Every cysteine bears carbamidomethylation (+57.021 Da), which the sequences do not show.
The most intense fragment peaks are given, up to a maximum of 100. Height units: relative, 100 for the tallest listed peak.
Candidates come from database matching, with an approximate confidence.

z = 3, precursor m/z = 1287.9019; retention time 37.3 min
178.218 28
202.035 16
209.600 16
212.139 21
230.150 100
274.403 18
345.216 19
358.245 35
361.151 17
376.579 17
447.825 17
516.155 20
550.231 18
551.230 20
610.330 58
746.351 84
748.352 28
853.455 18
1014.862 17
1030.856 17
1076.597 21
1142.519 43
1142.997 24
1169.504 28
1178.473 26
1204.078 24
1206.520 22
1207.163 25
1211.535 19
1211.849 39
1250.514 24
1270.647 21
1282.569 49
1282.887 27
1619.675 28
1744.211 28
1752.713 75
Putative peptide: TKKPGISDVTDYSDRGDSDMDEATYSSSQDHQTPK [0.60]
Measured neutral mass: 3860.684 Da
Annotation:
| m/z | ion |
|---|---|
| 345.216 | y3 |
| 610.330 | y5 |
| 1752.713 | y32²⁺ |
| 230.150 | b2 |
| 358.245 | b3 |
| 1142.519 | b21²⁺ |
| 1744.211 | y32-NH3²⁺ |
| 212.139 | b2-H2O |

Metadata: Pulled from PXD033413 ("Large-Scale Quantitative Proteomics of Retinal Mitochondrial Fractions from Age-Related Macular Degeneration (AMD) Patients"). The sample originates from Homo sapiens. Conditions of this sample: material: retinal pigment epithelium, organelle-enriched fraction; clinical group: early AMD (Minnesota Grading System stage 2). The proteins were cleaved with trypsin. Acquisition was done on Orbitrap Fusion Lumos.